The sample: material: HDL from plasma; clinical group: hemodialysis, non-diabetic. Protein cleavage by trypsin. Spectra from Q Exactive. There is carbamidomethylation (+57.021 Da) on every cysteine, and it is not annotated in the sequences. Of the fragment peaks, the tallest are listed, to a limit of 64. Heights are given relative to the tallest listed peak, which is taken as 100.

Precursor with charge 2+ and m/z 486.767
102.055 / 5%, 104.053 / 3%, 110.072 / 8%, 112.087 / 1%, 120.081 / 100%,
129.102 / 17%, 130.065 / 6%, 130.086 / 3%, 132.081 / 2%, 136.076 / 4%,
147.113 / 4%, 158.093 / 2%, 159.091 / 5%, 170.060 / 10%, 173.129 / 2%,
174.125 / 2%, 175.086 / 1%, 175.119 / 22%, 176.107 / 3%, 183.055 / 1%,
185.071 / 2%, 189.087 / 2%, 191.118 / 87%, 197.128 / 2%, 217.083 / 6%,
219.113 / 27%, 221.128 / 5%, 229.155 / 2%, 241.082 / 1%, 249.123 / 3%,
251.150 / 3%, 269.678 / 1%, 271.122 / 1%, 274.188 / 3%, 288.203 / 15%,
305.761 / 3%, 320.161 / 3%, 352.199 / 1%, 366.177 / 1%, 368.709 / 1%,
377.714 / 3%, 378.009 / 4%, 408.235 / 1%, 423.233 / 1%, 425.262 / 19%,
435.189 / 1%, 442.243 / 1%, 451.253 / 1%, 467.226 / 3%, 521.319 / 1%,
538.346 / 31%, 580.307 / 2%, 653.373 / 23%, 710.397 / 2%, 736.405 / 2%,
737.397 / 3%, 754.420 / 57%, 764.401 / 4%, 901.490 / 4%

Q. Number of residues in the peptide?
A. The peptide is 8 residues long.

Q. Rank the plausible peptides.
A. AFTDLHLR - almost certain

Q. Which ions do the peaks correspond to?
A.
| m/z | ion |
|---|---|
| 175.119 | y1 |
| 288.203 | y2 |
| 425.262 | y3 |
| 538.346 | y4 |
| 269.678 | y4 2+ |
| 653.373 | y5 |
| 754.420 | y6 |
| 377.714 | y6 2+ |
| 901.490 | y7 |
| 451.253 | y7 2+ |
| 219.113 | b2 |
| 320.161 | b3 |
| 435.189 | b4 |
| 158.093 | y1-NH3 |
| 408.235 | y3-NH3 |
| 521.319 | y4-NH3 |
| 736.405 | y6-H2O |
| 737.397 | y6-NH3 |
| 368.709 | y6-H2O 2+ |
| 442.243 | y7-H2O 2+ |
| 191.118 | a2 |
| 189.087 | int. TD-CO |
| 217.083 | int. TD |
| 221.128 | int. FT-CO |
| 249.123 | int. FT |
| 251.150 | int. LH |
| 366.177 | int. DLH |
| 467.226 | int. TDLH |
| 110.072 | immonium H |
| 112.087 | immonium R-NH3 |
| 120.081 | immonium F |

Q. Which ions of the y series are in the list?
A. y1, y2, y3, y4, y5, y6 and y7.

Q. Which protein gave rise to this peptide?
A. Apolipoprotein B-100 (APOB, P04114), residues 3982 to 3989.

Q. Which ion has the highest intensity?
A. That peak, m/z 120.081, is immonium F: the immonium ion of phenylalanine.